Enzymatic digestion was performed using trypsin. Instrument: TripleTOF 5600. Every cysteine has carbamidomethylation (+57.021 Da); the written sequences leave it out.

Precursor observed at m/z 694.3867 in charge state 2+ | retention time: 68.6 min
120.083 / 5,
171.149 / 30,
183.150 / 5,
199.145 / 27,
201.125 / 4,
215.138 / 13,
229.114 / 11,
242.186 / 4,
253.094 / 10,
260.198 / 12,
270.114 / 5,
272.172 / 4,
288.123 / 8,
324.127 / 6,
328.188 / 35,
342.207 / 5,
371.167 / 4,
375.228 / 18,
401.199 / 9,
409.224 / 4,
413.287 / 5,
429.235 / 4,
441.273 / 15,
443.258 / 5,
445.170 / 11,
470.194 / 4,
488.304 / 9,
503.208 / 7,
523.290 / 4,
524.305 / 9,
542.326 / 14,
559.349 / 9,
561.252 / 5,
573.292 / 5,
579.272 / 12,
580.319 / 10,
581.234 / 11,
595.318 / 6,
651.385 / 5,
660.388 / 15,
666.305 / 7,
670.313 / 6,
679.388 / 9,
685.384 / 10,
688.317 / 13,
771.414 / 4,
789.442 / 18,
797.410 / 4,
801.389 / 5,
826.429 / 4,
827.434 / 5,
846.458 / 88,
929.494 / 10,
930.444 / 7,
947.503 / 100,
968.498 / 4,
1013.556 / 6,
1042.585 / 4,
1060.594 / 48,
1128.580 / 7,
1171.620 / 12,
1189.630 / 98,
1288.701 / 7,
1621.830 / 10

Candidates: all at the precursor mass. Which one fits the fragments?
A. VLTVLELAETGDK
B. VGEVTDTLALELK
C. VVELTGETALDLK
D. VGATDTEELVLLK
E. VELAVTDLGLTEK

The answer is C.

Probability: 99%
Annotation: 260.20 is y(2) | 375.23 is y(3) | 488.30 is y(4) | 559.35 is y(5) | 660.39 is y(6) | 789.44 is y(7) | 846.46 is y(8) | 947.50 is y(9) | 1060.59 is y(10) | 1189.63 is y(11) | 595.32 is y(11)++ | 1288.70 is y(12) | 199.15 is b(2) | 328.19 is b(3) | 441.27 is b(4) | 542.33 is b(5) | 1013.56 is b(10) | 1128.58 is b(11) | 242.19 is y(2)-H2O | 771.41 is y(7)-H2O | 929.49 is y(9)-H2O | 1042.59 is y(10)-H2O | 1171.62 is y(11)-H2O | 524.31 is b(5)-H2O | 171.15 is a(2) | 685.38 is precursor-H2O++ | 215.14 is internal LT